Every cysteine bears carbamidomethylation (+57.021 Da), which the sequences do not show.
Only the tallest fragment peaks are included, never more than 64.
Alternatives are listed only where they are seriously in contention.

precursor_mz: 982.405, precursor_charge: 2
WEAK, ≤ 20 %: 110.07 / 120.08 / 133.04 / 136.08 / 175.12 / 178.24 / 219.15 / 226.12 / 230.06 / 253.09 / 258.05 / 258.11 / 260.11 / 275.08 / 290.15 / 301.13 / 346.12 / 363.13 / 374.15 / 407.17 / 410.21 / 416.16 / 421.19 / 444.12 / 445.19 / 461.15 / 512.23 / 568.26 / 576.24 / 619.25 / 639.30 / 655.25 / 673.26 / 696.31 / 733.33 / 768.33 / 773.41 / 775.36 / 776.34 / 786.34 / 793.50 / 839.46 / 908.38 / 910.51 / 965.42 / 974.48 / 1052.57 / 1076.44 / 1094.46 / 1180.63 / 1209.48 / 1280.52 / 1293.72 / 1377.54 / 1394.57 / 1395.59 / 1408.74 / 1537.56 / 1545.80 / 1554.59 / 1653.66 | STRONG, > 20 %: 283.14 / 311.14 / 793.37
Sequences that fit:
- YFVCNADEGDPGAFMDR, 99%
Formula: C84H118N22O29S2 | Share of listed intensity explained: 78% | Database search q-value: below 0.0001 | Order not fixed by the main ion series: Y1-F2
Assigned peaks:
y1 +R: 175.12
y2 +D: 290.15
y3 +M: 421.19
y4 +F: 568.26
y5 +A: 639.30
y6 +G: 696.31
y7 +P: 793.37
y8 +D: 908.38
y9 +G: 965.42
y10 +E: 1094.46
y11 +D: 1209.48
y12 +A: 1280.52
y13 +N: 1394.57
y14 +C: 1554.59
y15 +V: 1653.66
b2 +YF: 311.14
b3 +V: 410.21
y7-H2O: 775.36
y7-NH3: 776.34
y10-H2O: 1076.44
y13-NH3: 1377.54
y14-NH3: 1537.56
a2: 283.14
int. PGA: 226.12
int. VC: 260.11
int. CN: 275.08
int. CNA: 346.12
int. VCN: 374.15
int. FVC: 407.17
int. VCNA: 445.19
int. CNAD: 461.15
int. PGAFMD: 619.25
immonium F: 120.08
immonium C(cam): 133.04
immonium Y: 136.08

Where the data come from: The sample was taken from Moorella thermoacetica ATCC 39073. The sample: strain: ATCC 39073. Proteins were subjected to digestion with trypsin. Precursors were fragmented using HCD; instrument: Orbitrap Fusion Lumos.